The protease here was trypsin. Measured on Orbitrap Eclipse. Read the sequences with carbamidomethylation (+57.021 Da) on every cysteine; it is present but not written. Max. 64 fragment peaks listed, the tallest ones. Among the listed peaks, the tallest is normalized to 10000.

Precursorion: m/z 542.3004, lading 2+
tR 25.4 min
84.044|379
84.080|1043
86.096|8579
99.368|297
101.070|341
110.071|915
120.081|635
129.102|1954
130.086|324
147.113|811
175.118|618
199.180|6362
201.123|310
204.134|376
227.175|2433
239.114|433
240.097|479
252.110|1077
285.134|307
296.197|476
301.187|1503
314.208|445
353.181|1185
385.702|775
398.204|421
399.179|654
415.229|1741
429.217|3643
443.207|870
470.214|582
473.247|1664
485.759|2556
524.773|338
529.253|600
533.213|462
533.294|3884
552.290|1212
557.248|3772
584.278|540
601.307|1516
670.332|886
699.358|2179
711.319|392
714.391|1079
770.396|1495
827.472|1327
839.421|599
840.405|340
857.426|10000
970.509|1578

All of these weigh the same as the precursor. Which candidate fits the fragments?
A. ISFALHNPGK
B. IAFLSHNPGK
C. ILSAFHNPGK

Option C.

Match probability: 0.99
Marked peaks: 147.113 = y1, 204.134 = y2, 301.187 = y3, 415.229 = y4, 552.290 = y5, 699.358 = y6, 770.396 = y7, 385.702 = y7++, 857.426 = y8, 429.217 = y8++, 970.509 = y9, 485.759 = y9++, 227.175 = b2, 314.208 = b3, 129.102 = y1-H2O, 130.086 = y1-NH3, 398.204 = y4-NH3, 839.421 = y8-H2O, 840.405 = y8-NH3, 296.197 = b3-H2O, 199.180 = a2, 533.294 = prec-H2O++, 201.123 = int(LS), 252.110 = int(HN), 285.134 = int(FH), 399.179 = int(FHN), 443.207 = int(SAFH), 470.214 = int(AFHN), 84.080 = imm(K-NH3), 86.096 = imm(L/I), 110.071 = imm(H), 120.081 = imm(F)